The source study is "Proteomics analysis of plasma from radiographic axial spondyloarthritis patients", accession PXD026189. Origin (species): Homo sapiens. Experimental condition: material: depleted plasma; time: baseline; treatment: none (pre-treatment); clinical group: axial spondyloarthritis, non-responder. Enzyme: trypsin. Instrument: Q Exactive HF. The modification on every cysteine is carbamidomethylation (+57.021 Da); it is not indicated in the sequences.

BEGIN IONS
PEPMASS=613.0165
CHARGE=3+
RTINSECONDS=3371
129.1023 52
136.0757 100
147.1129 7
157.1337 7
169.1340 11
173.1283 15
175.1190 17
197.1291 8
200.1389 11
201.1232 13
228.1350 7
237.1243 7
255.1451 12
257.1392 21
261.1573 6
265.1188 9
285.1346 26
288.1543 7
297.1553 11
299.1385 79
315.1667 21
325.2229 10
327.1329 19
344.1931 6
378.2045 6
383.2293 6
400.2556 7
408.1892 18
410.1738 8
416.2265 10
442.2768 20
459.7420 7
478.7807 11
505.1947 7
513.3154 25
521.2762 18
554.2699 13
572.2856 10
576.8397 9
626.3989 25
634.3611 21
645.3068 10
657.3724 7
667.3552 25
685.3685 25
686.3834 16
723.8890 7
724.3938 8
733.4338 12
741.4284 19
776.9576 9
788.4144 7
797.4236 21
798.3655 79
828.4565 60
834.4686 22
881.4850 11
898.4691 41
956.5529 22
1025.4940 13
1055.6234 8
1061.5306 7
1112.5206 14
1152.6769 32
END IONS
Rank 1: HFSISIPVKSDIAPVAR 99%
Mods: none | Bond coverage: 12 of 16 | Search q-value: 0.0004 | Neutral mass: 1836.028 Da | Termini: one end was not made by the enzyme | Residues the ladder does not order: H1-F2, I4-S5, P14-A16
Ions assigned: 175.12 (y1); 442.28 (y4); 513.32 (y5); 626.40 (y6); 741.43 (y7); 828.46 (y8); 956.55 (y9); 478.78 (y9²⁺); 1055.62 (y10); 1152.68 (y11); 576.84 (y11²⁺); 733.43 (y14²⁺); 776.96 (y15²⁺); 285.13 (b2); 572.29 (b5); 685.37 (b6); 881.49 (b8); 724.39 (y7-NH3); 554.27 (b5-H2O); 667.36 (b6-H2O); 257.14 (a2); 657.37 (a6); 288.15 (internal SIS); 325.22 (internal PVK)